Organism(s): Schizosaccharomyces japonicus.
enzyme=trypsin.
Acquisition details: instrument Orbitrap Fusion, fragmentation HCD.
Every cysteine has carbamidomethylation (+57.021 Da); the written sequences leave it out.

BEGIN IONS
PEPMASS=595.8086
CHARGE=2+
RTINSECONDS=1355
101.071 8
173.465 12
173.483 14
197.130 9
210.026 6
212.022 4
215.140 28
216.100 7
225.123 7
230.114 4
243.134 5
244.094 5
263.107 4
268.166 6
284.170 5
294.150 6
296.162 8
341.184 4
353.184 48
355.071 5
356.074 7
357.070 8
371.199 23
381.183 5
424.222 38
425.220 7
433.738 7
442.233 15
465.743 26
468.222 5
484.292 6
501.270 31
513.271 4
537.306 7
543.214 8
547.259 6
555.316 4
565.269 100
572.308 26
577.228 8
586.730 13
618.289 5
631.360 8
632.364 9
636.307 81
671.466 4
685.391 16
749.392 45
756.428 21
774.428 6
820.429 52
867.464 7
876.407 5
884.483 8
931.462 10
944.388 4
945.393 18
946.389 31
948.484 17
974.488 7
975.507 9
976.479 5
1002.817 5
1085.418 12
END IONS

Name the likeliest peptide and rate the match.
EIQALAPSSM(+15.99)K, probability 0.99

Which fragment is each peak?
565.27,y5
636.31,y6
820.43,y8
353.18,b3-H2O
749.39,y7
424.22,b4-H2O
501.27,y5-CH4SO
215.14,a2
572.31,y6-CH4SO
465.74,y9-H2O^2
371.20,b3
756.43,y8-CH4SO
948.48,y9
685.39,y7-CH4SO
442.23,b4
931.46,y9-NH3
101.07,imm. Q
537.31,b5-H2O
225.12,b2-H2O
294.15,y2
547.26,y5-H2O
381.18,y3
243.13,b2
468.22,y4
618.29,y6-H2O
555.32,b5

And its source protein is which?
Actin Act1 (act1, B6K3G1), residues 316 to 326; the same sequence is also encoded elsewhere (other genes: 1).

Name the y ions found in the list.
y2, y3, y4, y5, y6, y7, y8 and y9.

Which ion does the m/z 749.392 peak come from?
The signal at m/z 749.392 corresponds to y7, namely the last 7 residues (LAPSSMK), charge 1+.